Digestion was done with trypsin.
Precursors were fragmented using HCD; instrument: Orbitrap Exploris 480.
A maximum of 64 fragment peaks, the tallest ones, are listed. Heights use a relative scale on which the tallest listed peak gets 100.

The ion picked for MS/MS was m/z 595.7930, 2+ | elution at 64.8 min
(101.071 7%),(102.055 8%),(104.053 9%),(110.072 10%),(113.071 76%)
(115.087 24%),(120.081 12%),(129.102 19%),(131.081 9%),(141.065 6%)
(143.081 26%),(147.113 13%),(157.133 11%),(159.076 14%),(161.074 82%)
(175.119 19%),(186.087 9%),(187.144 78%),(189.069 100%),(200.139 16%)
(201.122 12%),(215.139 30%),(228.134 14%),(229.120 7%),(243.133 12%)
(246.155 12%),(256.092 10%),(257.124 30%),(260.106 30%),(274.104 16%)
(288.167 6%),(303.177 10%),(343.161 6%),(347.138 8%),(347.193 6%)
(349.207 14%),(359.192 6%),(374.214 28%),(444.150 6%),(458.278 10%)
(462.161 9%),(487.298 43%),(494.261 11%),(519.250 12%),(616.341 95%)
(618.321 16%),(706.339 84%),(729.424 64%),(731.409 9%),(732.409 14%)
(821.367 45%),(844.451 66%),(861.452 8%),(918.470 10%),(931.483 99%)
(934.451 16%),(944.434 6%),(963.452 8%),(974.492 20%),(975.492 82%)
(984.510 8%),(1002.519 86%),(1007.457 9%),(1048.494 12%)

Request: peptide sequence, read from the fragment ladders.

Neutral precursor mass: 1189.571 Da, from m/z 595.7930 at charge 2+.

y ladder as read from the C-terminus, with water plus a proton (19.018) as the base:
y1 175.119: +156.101 = R
y2 246.155: +71.036 = A
y3 374.214: +128.059 = Q
y4 487.298: +113.084 = L/I
y5 616.341: +129.043 = E
y6 729.424: +113.083 = L/I
y7 844.451: +115.027 = D
y8 931.483: +87.032 = S
y9 1002.519: +71.036 = A
Last y -> MH+ (whole peptide): 188.06 = a gap that could be G + M, or S + T

Series: b; read from: N-terminus; start: a proton (1.007):
b2 189.069: +188.062 = a gap that could be G + M, or S + T
b3 260.106: +71.037 = A
b4 347.138: +87.032 = S
b5 462.161: +115.023 = D

Partial sequence: {188.062}ASDLELQAR. L = Leu or Ile.

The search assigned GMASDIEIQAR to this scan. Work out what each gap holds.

188.062 Da is GM, whose residues add up to 188.062.
Whole peptide: calculated 1189.576 Da, measured 1189.571.

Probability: 0.99
What each peak is: 175.12 -> y1, 246.16 -> y2, 374.21 -> y3, 487.30 -> y4, 616.34 -> y5, 729.42 -> y6, 844.45 -> y7, 931.48 -> y8, 1002.52 -> y9, 189.07 -> b2, 260.11 -> b3, 347.14 -> b4, 462.16 -> b5, 984.51 -> y9-H2O, 444.15 -> b5-H2O, 161.07 -> a2, 131.08 -> internal-AS-CO, 141.07 -> internal-AS-H2O, 159.08 -> internal-AS, 201.12 -> internal-DI-CO, 229.12 -> internal-DI, 243.13 -> internal-IE, 256.09 -> internal-ASD-H2O, 274.10 -> internal-ASD, 101.07 -> imm(Q), 102.06 -> imm(E), 104.05 -> imm(M)
Likely co-fragmented peptide: TLGGEIVTDAGR/2 at m/z 594.82, with 215.14 -> b2, 303.18 -> y3, 519.25 -> y5, 618.32 -> y6, 731.41 -> y7, 974.49 -> y10